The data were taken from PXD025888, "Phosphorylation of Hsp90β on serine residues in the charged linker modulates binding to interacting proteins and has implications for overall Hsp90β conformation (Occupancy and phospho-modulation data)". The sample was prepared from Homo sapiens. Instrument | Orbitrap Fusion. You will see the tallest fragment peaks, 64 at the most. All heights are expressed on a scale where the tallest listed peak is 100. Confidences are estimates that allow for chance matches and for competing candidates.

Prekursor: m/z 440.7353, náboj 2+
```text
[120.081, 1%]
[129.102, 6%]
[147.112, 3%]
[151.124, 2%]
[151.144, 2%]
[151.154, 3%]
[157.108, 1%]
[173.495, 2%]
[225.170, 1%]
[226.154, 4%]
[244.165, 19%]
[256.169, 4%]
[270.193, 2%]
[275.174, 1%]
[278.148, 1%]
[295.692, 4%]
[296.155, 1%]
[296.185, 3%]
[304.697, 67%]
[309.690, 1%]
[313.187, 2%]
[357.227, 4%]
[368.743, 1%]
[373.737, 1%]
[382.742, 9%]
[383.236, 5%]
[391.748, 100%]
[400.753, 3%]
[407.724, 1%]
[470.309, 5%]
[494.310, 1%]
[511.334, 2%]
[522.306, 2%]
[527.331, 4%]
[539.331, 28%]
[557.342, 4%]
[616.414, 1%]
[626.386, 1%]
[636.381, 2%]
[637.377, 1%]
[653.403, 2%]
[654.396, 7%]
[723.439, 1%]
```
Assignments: 391.75 = parent-98^2, 539.33 = b5-98, 244.17 = y2, 129.10 = y1-18, 470.31 = b4, 357.23 = b3, 226.15 = y2-18, 147.11 = y1, 313.19 = y3-98, 636.38 = b6-98, 626.39 = y6-98, 637.38 = b6-98 13C
Ranked matches:
  RSLLS(ph)PK [40%]
  RLSLS(ph)PK [30%]
  LRSLS(ph)PK [20%]
Neutral mass: 879.456 Da